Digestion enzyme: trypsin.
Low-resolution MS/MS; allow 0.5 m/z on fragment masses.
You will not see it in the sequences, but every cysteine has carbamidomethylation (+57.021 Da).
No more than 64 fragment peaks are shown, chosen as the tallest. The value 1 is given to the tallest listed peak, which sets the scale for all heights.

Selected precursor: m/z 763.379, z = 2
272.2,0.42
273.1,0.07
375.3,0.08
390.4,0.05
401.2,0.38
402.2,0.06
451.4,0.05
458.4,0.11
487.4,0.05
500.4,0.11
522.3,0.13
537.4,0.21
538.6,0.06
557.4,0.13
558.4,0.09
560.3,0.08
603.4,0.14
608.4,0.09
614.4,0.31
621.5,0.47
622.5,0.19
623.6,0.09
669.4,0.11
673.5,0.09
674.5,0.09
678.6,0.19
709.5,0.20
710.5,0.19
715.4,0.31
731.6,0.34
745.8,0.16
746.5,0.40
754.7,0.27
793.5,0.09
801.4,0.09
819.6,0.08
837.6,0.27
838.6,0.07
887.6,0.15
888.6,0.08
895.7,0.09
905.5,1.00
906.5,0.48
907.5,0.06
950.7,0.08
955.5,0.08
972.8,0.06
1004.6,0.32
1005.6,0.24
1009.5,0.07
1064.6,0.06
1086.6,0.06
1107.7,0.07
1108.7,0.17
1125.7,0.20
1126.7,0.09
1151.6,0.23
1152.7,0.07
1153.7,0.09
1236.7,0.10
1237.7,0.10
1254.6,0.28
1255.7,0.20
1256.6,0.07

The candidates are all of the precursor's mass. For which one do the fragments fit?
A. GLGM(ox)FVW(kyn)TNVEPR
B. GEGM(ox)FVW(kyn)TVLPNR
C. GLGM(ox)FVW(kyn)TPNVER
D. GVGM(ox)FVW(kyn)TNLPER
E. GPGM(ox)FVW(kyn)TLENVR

A, sequence GLGM(ox)FVW(kyn)TNVEPR. Count the b and y ions that match: 14 for A, 2 for B, 10 for C, 2 for D and 2 for E.

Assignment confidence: 90%
Peaks accounted for: 272.2 -> y2+; 401.2 -> y3+; 500.4 -> y4+; 614.4 -> y5+; 715.4 -> y6+; 905.5 -> y7+; 1004.6 -> y8+; 1151.6 -> y9+; 678.6 -> y11++; 375.3 -> b4+; 522.3 -> b5+; 621.5 -> b6+; 1125.7 -> b10+; 1254.6 -> b11+; 603.4 -> b6-H2O+; 793.5 -> b7-H2O+; 1009.5 -> b9-NH3+; 1107.7 -> b10-H2O+; 1108.7 -> b10-NH3+; 1236.7 -> b11-H2O+; 1237.7 -> b11-NH3+; 754.7 -> prec-H2O++; 402.2 -> y3+ iso1; 622.5 -> b6+ iso1; 906.5 -> y7+ iso1; 1005.6 -> y8+ iso1; 1126.7 -> b10+ iso1; 1152.7 -> y9+ iso1; 1255.7 -> b11+ iso1